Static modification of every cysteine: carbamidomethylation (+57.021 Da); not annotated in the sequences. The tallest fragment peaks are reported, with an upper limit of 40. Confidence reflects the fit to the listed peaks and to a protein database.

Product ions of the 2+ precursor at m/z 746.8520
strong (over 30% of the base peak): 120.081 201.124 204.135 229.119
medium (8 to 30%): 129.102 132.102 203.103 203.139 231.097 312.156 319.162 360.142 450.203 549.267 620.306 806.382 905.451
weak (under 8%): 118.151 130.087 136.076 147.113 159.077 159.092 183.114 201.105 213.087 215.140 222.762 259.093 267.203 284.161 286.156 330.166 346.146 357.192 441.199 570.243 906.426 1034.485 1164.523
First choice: DLTEEVWAVMDGK (99%)
PTMs: none
Molecular formula: C65H101N15O23S
Calculated monoisotopic mass: 1491.6915 Da
Precursor mass error: -1.4 ppm
Intensity explained: 79%
Order not fixed by the main ion series: D1-L2
Marked peaks: {"201.124": "a2", "204.135": "y2", "229.119": "b2", "231.097": "int(TE)", "450.203": "y4", "806.382": "y7", "319.162": "y3", "620.306": "y6", "203.103": "int(TE-CO)", "549.267": "y5", "129.102": "y1-H2O", "360.142": "int(TEE)", "312.156": "b3-H2O", "905.451": "y8", "159.092": "imm(W)", "330.166": "b3", "441.199": "b4-H2O", "357.192": "int(VWA)", "213.087": "int(TE-H2O)", "1034.485": "y9", "286.156": "int(VW)", "259.093": "int(EE)", "147.113": "y1", "215.140": "int(LT)", "130.087": "y1-NH3", "570.243": "b5-H2O", "346.146": "int(VMD)"}

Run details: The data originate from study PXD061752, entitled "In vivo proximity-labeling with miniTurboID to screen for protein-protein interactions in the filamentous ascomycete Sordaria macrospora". organism=Sordaria macrospora. The enzyme used for digestion was trypsin. The spectra were recorded on Q Exactive HF. Charge deconvolution was applied to those fragments whose charge was readable.